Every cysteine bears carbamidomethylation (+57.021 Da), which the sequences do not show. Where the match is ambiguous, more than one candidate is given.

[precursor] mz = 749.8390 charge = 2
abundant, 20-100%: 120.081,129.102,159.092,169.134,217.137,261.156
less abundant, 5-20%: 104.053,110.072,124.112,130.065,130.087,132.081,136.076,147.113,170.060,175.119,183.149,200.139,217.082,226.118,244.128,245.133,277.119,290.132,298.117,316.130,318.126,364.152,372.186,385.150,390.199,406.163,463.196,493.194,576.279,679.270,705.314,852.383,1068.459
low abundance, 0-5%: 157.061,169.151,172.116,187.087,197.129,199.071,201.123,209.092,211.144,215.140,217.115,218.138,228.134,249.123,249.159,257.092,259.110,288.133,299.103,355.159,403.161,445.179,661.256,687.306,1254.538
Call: IMWSEFEWENK
Confidence: 99%
Formula: C70H95N15O20S
Theoretical neutral mass: 1497.6599 Da
Error: +2.4 ppm
Explained intensity: 64%
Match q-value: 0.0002
Neutral mass: 1497.663 Da
Peak assignments: 147.113 y1 | 261.156 y2 | 390.199 y3 | 576.279 y4 | 705.314 y5 | 852.383 y6 | 1068.459 y8 | 1254.538 y9 | 245.133 b2 | 129.102 y1-H2O | 130.087 y1-NH3 | 244.128 y2-NH3 | 372.186 y3-H2O | 687.306 y5-H2O | 217.137 a2 | 199.071 int SE-H2O | 217.082 int SE | 249.123 int EF-CO | 277.119 int EF | 288.133 int EW-CO | 290.132 int MW-CO | 298.117 int EW-H2O | 316.130 int EW | 318.126 int MW | 364.152 int SEF | 385.150 int WSE-H2O | 403.161 int WSE | 406.163 int EFE | 463.196 int FEW | 493.194 int SEFE | 104.053 imm M | 120.081 imm F | 159.092 imm W

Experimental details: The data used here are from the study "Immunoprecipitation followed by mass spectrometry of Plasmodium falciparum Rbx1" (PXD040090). The specimen is from Plasmodium falciparum 3D7. Interaction partners of the Plasmodium falciparum RING-box protein Rbx1 were identified by Myc-Trap immunoprecipitation from parasites episomally expressing myc-tagged PfRbx1. Wild type D10 parasites processed the same way served as the control, with three experiments each. Conditions of this sample: genotype: episomal PfRbx1-myc expression; treatment: Myc-Trap immunoprecipitation; extract: anti-Myc immunoprecipitate eluate. Protease for the digest: trypsin. Instrument: Q Exactive HF, HCD.